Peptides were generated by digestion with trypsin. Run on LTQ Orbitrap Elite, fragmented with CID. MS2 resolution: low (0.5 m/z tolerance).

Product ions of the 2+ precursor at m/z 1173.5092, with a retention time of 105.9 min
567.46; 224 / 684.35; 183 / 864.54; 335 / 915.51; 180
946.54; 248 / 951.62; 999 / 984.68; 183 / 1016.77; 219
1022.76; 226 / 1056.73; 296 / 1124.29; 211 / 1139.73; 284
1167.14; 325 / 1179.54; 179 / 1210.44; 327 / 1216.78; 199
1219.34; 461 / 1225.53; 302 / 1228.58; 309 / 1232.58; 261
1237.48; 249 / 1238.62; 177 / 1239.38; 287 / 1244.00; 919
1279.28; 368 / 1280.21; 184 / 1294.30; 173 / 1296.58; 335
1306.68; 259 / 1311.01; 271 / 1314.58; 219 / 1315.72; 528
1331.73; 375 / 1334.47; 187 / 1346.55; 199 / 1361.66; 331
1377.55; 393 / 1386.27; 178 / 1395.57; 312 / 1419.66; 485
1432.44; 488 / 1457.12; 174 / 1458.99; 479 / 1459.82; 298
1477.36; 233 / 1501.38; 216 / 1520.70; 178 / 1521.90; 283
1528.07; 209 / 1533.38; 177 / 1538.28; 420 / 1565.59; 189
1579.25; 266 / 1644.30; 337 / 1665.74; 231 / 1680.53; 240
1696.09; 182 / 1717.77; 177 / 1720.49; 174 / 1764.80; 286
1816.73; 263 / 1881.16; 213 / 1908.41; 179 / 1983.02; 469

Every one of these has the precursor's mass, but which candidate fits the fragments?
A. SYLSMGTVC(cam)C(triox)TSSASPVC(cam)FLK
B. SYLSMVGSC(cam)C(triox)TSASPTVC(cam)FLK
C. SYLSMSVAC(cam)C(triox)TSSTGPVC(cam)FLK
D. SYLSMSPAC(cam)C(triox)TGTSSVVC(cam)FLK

B
Matches (b and y ions) = 4 for A, 14 for B, 4 for C and 5 for D.

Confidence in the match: very likely
Assignments: y(4) = 567.46, y(7) = 864.54, y(8) = 951.62, y(9) = 1022.76, b(11) = 1237.48, b(11) iso1 = 1238.62, y(12) = 1361.66, b(13)-H2O = 1377.55, b(13) = 1395.57, y(15) = 1665.74, y(16) = 1764.80, y(18) = 1983.02